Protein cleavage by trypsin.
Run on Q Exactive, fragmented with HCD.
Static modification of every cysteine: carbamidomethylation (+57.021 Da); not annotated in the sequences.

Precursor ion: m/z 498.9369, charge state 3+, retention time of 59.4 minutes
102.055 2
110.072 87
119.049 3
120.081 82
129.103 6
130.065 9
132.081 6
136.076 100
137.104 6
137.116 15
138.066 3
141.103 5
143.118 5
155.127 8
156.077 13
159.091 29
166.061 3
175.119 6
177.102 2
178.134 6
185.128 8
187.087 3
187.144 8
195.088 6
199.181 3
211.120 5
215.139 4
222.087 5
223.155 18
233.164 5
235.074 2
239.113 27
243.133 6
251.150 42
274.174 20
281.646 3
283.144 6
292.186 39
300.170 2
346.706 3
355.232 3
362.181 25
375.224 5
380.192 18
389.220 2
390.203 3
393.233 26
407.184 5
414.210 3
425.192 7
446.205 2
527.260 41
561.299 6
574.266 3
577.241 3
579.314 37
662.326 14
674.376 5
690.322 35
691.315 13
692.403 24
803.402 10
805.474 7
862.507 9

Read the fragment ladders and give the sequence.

Since the precursor at m/z 498.9369 has charge 3+, its neutral mass is 1493.789 Da.

y ions, from the C-terminus, starting at water plus a proton (19.018):
y1 155.127: +136.109 = K(+8.01)
y2 292.186: +137.059 = H
y3 393.233: +101.047 = T
y4 579.314: +186.081 = W
y5 692.403: +113.089 = L/I
y6 805.474: +113.071 = L/I
Whole peptide (MH+) minus the last y ion: 689.32 = an unread stretch

b series from the N-terminal end, starting value H+ (1.007):
b2 251.150: +250.143 = a gap that fits H + L/I (order open)
b3 380.192: +129.042 = E
b4 527.260: +147.068 = F
b5 690.322: +163.062 = Y
b6 803.402: +113.080 = L/I

So far the sequence reads (250.143 Da)EFYLLWTHK(+8.01), with masses in place of the unread parts. I and L are not distinguished.

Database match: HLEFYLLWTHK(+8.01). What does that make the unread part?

Gap 250.143 -> HL (250.143)
Peptide mass: 1493.791 Da (calculated).

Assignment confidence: near certain
Labelled peaks:
102.055	immonium E
110.072	immonium H
120.081	immonium F
136.076	immonium Y
137.116	y1-H2O
155.127	y1
159.091	immonium W
211.120	int TH-CO
215.139	int LE-CO
223.155	a2
239.113	int TH
243.133	int LE
251.150	b2
274.174	y2-H2O
281.646	y4-NH3(2+)
292.186	y2
300.170	int LW
346.706	y5(2+)
362.181	b3-H2O
375.224	y3-H2O
380.192	b3
390.203	int LEF
393.233	y3
407.184	int WTH-H2O
425.192	int WTH
527.260	b4
561.299	y4-H2O
579.314	y4
662.326	a5
690.322	b5
692.403	y5
803.402	b6
805.474	y6